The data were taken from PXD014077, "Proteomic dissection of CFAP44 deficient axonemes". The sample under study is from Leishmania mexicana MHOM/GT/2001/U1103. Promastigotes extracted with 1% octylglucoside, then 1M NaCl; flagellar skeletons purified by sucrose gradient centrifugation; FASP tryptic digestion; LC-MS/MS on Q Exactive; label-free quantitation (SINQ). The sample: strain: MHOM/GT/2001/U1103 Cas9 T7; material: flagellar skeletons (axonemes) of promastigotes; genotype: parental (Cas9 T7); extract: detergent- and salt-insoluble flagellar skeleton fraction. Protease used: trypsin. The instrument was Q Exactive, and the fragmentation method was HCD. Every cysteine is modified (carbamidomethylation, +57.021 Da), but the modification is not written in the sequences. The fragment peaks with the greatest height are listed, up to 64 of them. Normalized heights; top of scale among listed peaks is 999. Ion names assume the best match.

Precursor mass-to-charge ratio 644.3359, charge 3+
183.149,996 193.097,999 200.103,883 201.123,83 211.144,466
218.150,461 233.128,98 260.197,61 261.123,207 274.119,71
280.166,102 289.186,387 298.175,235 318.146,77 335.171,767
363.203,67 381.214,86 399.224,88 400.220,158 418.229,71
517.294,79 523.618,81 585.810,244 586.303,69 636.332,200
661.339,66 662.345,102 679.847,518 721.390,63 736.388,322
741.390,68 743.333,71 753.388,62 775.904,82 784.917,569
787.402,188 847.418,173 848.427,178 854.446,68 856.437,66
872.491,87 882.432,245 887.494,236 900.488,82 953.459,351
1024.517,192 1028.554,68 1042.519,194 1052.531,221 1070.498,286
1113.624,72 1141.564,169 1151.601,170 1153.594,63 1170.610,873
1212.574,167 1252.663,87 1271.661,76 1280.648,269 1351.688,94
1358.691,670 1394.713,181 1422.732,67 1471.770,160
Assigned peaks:
m/z 218.15: y2
m/z 289.19: y3
m/z 418.23: y4
m/z 517.29: y5
m/z 887.49: y8
m/z 1170.61: y11
m/z 585.81: y11^2+
m/z 1271.66: y12
m/z 636.33: y12^2+
m/z 1358.69: y13
m/z 679.85: y13^2+
m/z 1471.77: y14
m/z 736.39: y14^2+
m/z 784.92: y15^2+
m/z 200.10: b3
m/z 201.12: y2-17
m/z 400.22: y4-18
m/z 1153.59: y11-17
m/z 775.90: y15-18^2+
m/z 848.43: b17-18^2+
m/z 183.15: internal PL-28
m/z 211.14: internal PL
m/z 233.13: internal YP-28
m/z 261.12: internal YP
m/z 280.17: internal PLS-18
m/z 298.18: internal PLS
m/z 318.15: internal GYP
m/z 399.22: internal PLST
Putative peptide: AAGYPLSTPADRDVVEAAK
Probability correct: 0.99
Modified residues: none | Chemical formula: C84H135N23O29 | Precursor error: +3.2 ppm | Intensity explained: 58% | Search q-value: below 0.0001 | Precursor neutral mass: 1929.986 Da | Order not fixed by the main ion series: A1-G3, P9-D11, R12-V14, A18-K19